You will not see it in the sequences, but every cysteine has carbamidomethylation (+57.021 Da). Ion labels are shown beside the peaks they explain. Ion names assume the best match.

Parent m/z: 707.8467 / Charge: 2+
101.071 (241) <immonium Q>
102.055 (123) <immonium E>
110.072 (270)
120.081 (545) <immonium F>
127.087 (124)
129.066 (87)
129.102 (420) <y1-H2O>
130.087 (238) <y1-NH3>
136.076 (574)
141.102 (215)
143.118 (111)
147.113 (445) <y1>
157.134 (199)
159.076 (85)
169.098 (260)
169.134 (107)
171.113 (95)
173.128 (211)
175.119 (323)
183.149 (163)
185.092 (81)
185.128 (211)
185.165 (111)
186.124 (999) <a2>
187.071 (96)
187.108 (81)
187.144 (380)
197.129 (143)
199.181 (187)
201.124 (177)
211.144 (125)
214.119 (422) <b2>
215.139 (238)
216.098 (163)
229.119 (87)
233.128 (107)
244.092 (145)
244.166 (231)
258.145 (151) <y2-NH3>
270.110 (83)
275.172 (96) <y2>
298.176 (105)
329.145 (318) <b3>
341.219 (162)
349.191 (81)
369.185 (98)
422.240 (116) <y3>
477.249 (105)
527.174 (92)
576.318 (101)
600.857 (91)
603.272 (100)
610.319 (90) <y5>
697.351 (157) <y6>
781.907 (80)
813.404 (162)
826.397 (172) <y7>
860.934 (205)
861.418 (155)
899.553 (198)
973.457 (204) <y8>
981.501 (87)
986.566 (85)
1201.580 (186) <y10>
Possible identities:
* NVDLFESSTFQK, almost certain
Modifications: none; Theoretical neutral mass: 1413.6776 Da; Error: +0.9 ppm; Intensity explained: 40%; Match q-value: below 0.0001; Measured neutral mass: 1413.679 Da
Probable co-eluting peptide: IADQSPLIVQMAK [z=2] - 185.13 (b2) | 349.19 (y3) | 477.25 (y4) | 576.32 (y5) | 986.57 (y9)

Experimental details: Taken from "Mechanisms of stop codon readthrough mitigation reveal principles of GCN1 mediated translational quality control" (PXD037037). Organisms in this study: Caenorhabditis elegans and Homo sapiens. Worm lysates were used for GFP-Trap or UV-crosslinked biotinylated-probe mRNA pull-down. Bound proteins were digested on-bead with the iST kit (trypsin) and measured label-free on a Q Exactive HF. Proteins were subjected to digestion with trypsin. Note that the data were acquired on Q Exactive HF with HCD fragmentation.